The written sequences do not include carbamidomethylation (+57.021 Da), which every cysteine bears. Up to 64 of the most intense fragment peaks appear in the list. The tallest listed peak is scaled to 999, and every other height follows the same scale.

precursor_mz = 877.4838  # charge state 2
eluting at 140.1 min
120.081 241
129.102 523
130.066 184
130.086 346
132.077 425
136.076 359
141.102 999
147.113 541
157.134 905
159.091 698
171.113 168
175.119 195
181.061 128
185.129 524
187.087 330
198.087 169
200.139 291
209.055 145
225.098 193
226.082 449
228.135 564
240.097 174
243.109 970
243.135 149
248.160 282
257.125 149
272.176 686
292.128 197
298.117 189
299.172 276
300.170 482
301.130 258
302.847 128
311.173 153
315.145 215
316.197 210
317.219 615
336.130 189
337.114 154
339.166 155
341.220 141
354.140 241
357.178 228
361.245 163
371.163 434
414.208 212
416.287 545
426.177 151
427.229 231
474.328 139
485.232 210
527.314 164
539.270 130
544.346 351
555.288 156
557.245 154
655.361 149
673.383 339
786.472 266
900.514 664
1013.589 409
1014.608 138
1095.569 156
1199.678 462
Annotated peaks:
147.113 → y1
317.219 → y3
416.287 → y4
544.346 → y5
673.383 → y6
786.472 → y7
900.514 → y8
1013.589 → y9
1199.678 → y10
185.129 → b2
299.172 → b3
427.229 → b4
555.288 → b5
129.102 → y1-H2O
130.086 → y1-NH3
527.314 → y5-NH3
655.361 → y11-H2O++
157.134 → a2
339.166 → int. NLE-H2O
341.220 → int. INL
357.178 → int. NLE
485.232 → int. NLEQ
557.245 → int. NQQW
159.091 → W immonium
Top candidate: AINQQWINLEQVGIK 99%
Monoisotopic mass: 1752.9523 Da
Precursor mass error: +0.4 ppm
Share of listed intensity explained: 45%
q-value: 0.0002
From protein: Bifunctional ligase/repressor BirA (birA, B4F1H8)

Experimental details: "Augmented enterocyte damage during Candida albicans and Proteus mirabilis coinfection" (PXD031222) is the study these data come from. The study covers Candida albicans and Proteus mirabilis HI4320. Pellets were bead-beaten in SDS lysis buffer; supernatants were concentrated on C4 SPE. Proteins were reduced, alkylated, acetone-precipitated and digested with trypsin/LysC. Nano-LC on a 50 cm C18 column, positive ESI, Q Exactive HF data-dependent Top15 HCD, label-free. Conditions of this sample: strain: HI4320; medium: KBM cell culture medium; treatment: none (unconditioned medium); time: 5 h. Enzymatic digestion was performed using trypsin. These spectra were measured on Q Exactive HF.